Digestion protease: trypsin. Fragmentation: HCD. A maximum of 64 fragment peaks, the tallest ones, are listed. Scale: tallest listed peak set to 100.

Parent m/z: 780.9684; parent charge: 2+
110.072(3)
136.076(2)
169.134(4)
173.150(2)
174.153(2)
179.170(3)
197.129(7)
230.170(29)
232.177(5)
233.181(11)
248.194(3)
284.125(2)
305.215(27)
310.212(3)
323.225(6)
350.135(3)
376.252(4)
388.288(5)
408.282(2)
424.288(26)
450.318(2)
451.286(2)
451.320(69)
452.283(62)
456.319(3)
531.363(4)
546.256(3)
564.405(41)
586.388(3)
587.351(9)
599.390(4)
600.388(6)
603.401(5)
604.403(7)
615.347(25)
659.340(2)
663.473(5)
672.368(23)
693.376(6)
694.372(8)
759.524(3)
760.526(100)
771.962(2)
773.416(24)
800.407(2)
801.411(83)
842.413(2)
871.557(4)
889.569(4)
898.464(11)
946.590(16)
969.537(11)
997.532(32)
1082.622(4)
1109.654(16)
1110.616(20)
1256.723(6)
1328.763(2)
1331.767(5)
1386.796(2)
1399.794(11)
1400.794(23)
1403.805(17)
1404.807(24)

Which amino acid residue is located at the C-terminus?
Lysine, written K.

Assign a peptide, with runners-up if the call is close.
#1 (tmtpro)-FYGEPVIK(tmtpro) (confidence 99%)

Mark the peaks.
{"136.076": "imm. Y", "169.134": "int PV-CO", "197.129": "int PV", "284.125": "int GEP", "305.215": "intact tag", "310.212": "int PVI", "350.135": "int YGE", "424.288": "a1", "451.320": "y1", "452.283": "b1", "564.405": "y2", "587.351": "a2", "615.347": "b2", "663.473": "y3", "672.368": "b3", "760.526": "y4", "771.962": "precursor-H2O++", "773.416": "a4", "801.411": "b4", "871.557": "y5-H2O", "889.569": "y5", "898.464": "b5", "946.590": "y6", "969.537": "a6", "997.532": "b6", "1082.622": "a7", "1109.654": "y7", "1110.616": "b7"}

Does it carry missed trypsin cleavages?
None present.

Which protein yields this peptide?
Saccharopine dehydrogenase-like oxidoreductase (SCCPDH, Q8NBX0, Homo sapiens), residues 104 to 111.

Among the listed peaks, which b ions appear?
b1, b2, b3, b4, b5, b6 and b7.